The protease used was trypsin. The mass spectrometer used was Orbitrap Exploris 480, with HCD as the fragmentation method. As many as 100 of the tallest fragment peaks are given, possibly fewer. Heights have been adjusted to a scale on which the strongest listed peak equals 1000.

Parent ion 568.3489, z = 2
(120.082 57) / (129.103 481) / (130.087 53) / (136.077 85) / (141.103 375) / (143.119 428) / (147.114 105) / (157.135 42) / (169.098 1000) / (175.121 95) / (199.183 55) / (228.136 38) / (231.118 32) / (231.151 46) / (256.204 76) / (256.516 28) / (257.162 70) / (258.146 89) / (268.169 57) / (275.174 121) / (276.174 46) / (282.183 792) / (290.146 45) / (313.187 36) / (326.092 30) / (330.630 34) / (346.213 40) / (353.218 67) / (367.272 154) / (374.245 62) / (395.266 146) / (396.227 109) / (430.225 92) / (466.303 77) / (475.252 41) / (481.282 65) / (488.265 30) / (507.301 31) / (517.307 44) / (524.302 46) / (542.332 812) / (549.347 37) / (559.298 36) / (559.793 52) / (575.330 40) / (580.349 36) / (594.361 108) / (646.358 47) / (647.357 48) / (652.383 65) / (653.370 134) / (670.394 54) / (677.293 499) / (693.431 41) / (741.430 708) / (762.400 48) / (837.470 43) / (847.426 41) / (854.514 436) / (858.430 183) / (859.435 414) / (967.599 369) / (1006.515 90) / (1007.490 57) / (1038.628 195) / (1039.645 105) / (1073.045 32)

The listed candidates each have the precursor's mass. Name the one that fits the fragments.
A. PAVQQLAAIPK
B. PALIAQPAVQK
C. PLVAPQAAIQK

PALIAQPAVQK, candidate B. Match counts for b and y ions: 6 for A, 14 for B and 3 for C.

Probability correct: 99%
Marked peaks:
129.103  y1-H2O+
130.087  y1-NH3+
141.103  a2+
147.114  y1+
169.098  b2+
228.136  internal VQ
257.162  y2-H2O+
258.146  y2-NH3+
268.169  internal PAV
275.174  y2+
282.183  b3+
313.187  internal IAQ
367.272  a4+
374.245  y3+
395.266  b4+
396.227  internal QPAV
466.303  b5+
542.332  y5+
594.361  b6+
653.370  y6-NH3+
670.394  y6+
741.430  y7+
854.514  y8+
967.599  y9+
1038.628  y10+